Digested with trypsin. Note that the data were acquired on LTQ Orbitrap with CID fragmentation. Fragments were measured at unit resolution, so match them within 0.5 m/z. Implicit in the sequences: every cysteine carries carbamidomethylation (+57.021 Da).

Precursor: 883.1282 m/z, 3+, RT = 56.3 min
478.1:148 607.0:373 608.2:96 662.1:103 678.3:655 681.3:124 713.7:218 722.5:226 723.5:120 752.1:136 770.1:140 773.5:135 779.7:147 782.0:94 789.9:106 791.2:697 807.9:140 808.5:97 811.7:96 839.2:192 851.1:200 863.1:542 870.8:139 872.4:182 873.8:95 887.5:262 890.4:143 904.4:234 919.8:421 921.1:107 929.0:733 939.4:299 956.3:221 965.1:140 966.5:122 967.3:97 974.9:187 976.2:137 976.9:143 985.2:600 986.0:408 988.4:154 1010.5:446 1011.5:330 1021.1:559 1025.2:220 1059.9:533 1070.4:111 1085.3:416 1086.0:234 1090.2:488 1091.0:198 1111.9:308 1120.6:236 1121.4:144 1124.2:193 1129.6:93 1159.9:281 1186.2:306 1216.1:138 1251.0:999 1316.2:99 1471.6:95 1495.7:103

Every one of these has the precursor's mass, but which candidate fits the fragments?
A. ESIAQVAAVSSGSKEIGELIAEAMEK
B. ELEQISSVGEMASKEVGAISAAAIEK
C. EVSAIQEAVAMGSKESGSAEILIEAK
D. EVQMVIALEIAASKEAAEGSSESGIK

A, sequence ESIAQVAAVSSGSKEIGELIAEAMEK. b and y ions matched in the spectrum: 27 for A, 7 for B, 5 for C and 3 for D.

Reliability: high, 99%
Identified fragments:
y4+	478.1
y5+	607.0
y6+	678.3
b7-H2O+	681.3
b15-H2O++	713.7
b8-H2O+	752.1
b8+	770.1
b16++	779.7
y7+	791.2
b17++	807.9
b18++	872.4
y8+	904.4
b19-H2O++	919.8
b19++	929.0
y18++ or b10-NH3+	939.4
b10+	956.3
y19++	974.9
b20++	985.2
y20++	1010.5
b21++	1021.1
y21++	1059.9
b22++	1085.3
y10+	1090.2
y10+ iso1	1091.0
b23-H2O++	1111.9
y22++	1124.2
y23++	1159.9
y24++	1216.1
b25++	1251.0